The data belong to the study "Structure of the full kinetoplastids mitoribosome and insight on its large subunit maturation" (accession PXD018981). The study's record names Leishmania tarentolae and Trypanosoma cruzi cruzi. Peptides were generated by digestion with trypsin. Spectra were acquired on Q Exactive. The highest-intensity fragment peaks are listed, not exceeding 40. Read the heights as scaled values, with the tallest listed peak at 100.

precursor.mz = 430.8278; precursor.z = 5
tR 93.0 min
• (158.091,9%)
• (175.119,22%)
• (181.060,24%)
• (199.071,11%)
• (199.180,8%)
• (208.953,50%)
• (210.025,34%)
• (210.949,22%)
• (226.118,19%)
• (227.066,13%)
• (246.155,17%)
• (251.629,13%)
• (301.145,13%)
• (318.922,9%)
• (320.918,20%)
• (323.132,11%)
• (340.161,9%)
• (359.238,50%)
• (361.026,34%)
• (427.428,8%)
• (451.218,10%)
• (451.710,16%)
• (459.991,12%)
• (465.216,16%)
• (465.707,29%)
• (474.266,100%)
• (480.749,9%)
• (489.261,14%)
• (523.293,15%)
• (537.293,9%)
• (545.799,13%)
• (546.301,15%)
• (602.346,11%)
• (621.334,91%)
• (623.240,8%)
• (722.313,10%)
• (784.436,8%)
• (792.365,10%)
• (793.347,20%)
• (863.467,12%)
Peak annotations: 158.091 = y(1)-NH3 | 175.119 = y(1) | 227.066 = b(2)-NH3 | 246.155 = y(2) | 340.161 = internal-TTH | 359.238 = y(3) | 465.216 = b(9)-H2O++ | 465.707 = b(9)-NH3++ | 474.266 = y(4) | 480.749 = y(8)-NH3++ | 489.261 = y(8)++ | 523.293 = y(14)+++ | 537.293 = y(9)-NH3++ | 545.799 = y(9)++ | 546.301 = y(9)++ 13C | 602.346 = y(10)++ | 621.334 = y(5) | 623.240 = b(6)-NH3 | 722.313 = b(7)-NH3 | 784.436 = y(14)++ | 792.365 = b(8)-H2O | 793.347 = b(8)-NH3 | 863.467 = y(7)
Proposed peptide: QDTTHGVAHLLNNKFDIAR
Est. probability: 99%
Could also be: none in contention
Modified residues: none | Formula: C93H148N30O29 | Theoretical neutral mass: 2149.1028 Da | Intensity explained: 62% | Measured neutral mass: 2149.103 Da | Order not shown by the fragments: Q1-H5, G6-H9, N13-K14